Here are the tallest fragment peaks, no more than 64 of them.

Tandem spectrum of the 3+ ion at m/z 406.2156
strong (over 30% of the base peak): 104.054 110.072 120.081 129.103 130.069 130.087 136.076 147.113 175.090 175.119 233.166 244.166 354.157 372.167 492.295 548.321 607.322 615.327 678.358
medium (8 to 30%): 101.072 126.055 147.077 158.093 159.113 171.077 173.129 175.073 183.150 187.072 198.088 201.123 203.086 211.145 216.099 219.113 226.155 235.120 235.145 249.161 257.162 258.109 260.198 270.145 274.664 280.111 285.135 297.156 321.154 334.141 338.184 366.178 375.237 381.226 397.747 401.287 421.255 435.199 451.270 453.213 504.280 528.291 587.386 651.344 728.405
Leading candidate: QSVSSLSFHPK - 99%
Calculated monoisotopic mass: 1215.6248 Da | Intensity explained: 32% | Backbone bonds with an ion: 7 of 10 | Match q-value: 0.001 | Taxon: Neurospora crassa | Order not fixed by the main ion series: Q1-S2, V3-S5
Ion assignments:
y1	147.113
y2	244.166
y3	381.226
y4	528.291
y5	615.327
y6	728.405
b2	216.099
y1-H2O	129.103
y1-NH3	130.087
y2-H2O	226.155
b2-H2O	198.088
b3-H2O	297.156
a1	101.072
int(SFH-H2O)	354.157
int(SFH)	372.167
imm. H	110.072
imm. F	120.081

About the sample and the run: Organism: Neurospora crassa. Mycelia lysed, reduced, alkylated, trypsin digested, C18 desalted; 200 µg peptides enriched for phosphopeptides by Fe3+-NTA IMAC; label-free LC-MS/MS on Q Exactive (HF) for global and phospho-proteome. The sample: strain: FGSC 2489; genotype: wild type; medium: Vogel's salts, pre-grown on 2% sucrose; treatment: D-xylose; dose: 2 mM; time: 2 minute. Digested with trypsin.